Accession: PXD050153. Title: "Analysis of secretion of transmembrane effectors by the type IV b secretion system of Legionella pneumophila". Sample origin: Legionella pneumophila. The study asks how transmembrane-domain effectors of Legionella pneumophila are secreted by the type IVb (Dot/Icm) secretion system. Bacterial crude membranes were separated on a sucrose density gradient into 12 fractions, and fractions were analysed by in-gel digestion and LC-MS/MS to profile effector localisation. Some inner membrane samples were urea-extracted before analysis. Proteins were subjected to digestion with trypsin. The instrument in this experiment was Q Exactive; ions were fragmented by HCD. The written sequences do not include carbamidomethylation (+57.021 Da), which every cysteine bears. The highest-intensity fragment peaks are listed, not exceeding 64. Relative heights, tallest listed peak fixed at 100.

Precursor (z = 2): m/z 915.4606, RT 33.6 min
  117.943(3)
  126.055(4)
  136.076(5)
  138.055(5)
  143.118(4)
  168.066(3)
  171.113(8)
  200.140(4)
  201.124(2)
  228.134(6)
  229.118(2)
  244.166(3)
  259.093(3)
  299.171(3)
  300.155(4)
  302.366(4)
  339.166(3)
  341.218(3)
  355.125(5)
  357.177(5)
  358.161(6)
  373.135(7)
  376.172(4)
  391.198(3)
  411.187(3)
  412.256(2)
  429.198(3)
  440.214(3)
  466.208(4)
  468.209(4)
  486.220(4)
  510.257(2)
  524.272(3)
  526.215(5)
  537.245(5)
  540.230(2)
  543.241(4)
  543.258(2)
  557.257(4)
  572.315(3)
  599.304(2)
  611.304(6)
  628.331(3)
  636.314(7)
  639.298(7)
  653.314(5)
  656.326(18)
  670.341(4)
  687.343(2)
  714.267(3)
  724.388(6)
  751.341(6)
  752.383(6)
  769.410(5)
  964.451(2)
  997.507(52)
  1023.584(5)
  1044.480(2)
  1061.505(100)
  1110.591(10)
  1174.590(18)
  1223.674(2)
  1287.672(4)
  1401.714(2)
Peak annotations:
m/z 143.118: a2
m/z 171.113: b2
m/z 200.140: internal NL-CO
m/z 201.124: internal VE-CO
m/z 228.134: internal NL
m/z 229.118: internal VE
m/z 259.093: internal EE
m/z 300.155: b3
m/z 339.166: internal ENL-H2O
m/z 341.218: internal NLL
m/z 355.125: internal EEN-H2O
m/z 357.177: internal ENL
m/z 358.161: internal VEE
m/z 373.135: internal EEN
m/z 411.187: b4-H2O
m/z 429.198: b4
m/z 466.208: y4
m/z 486.220: internal EENL
m/z 526.215: b5-NH3
m/z 537.245: y5
m/z 543.241: b5
m/z 572.315: y6-CH4SO
m/z 628.331: a6
m/z 636.314: y6
m/z 639.298: b6-NH3
m/z 656.326: b6
m/z 687.343: y7-CH4SO
m/z 751.341: y7
m/z 752.383: b7-NH3
m/z 769.410: b7
m/z 964.451: y9
m/z 997.507: y10-CH4SO
m/z 1044.480: y10-NH3
m/z 1061.505: y10
m/z 1110.591: y11-CH4SO
m/z 1174.590: y11
m/z 1223.674: y12-CH4SO
m/z 1287.672: y12
m/z 1401.714: y13
Proposed peptides:
1) AVEENLLPNVDVAGM(ox)SR (99%)
Modifications: oxidation on M15
Molecular formula: C76H128N22O28S
Precursor mass error: +4.2 ppm
Explained intensity: 79%
Observed mass: 1828.907 Da
Residues whose order the peaks leave open: A1-V2, N9-V10, G14-R17